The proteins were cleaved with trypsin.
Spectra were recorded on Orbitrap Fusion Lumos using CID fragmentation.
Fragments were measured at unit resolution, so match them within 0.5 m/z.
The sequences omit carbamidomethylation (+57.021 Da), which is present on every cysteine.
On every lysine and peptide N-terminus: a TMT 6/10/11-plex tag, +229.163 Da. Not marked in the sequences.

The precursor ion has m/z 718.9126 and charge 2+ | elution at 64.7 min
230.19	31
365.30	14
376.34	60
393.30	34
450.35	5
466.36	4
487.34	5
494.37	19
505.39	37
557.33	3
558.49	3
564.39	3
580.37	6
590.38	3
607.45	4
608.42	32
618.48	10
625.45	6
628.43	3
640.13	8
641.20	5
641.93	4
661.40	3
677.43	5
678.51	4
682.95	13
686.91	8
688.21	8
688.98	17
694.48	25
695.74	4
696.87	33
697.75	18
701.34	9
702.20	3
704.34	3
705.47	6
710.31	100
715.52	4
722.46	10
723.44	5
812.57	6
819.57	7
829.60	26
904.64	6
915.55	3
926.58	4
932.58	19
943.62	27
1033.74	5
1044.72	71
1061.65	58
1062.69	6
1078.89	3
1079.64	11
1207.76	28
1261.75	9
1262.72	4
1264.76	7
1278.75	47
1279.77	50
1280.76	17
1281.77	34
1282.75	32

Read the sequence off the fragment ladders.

The 2+ precursor ion, m/z 718.9126, has neutral mass 1435.811 Da.

Beginning at water plus a proton (19.018), read the y ions from the C-terminus:
y1 376.34: +357.32 = K(+229.16)
y2 505.39: +129.05 = E
y3 618.48: +113.09 = L/I
y4 715.52: +97.04 = P
y5 829.60: +114.08 = N
y6 943.62: +114.02 = N
y7 1044.72: +101.10 = T
Remainder from the last y ion to MH+: 392.10 = Y with the terminal +229.16

Beginning at a proton (1.007), read the b ions from the N-terminus:
b1 393.30: +392.29 = Y with the terminal +229.16
b2 494.37: +101.07 = T
b3 608.42: +114.05 = N
b4 722.46: +114.04 = N
b5 819.57: +97.11 = P
b6 932.58: +113.01 = L/I
b7 1061.65: +129.07 = E
Step from the final b ion to the whole peptide (MH+ - H2O): 357.16 = K(+229.16)

We match the spectrum to YTNNPLEK, calculated mass 1435.808 Da. The mass differences alone cannot distinguish L from I.

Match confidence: 0.99
Assignments: 376.34 (y1+) | 505.39 (y2+) | 618.48 (y3+) | 715.52 (y4+) | 829.60 (y5+) | 943.62 (y6+) | 1044.72 (y7+) | 393.30 (b1+) | 494.37 (b2+) | 608.42 (b3+) | 722.46 (b4+) | 819.57 (b5+) | 932.58 (b6+) | 1061.65 (b7+) | 487.34 (y2-H2O+) | 812.57 (y5-NH3+) | 926.58 (y6-NH3+) | 590.38 (b3-H2O+) | 704.34 (b4-H2O+) | 705.47 (b4-NH3+) | 915.55 (b6-NH3+) | 365.30 (a1+) | 466.36 (a2+) | 580.37 (a3+) | 694.48 (a4+) | 904.64 (a6+) | 710.31 (p-H2O++) | 723.44 (b4+ 13C) | 1062.69 (b7+ 13C)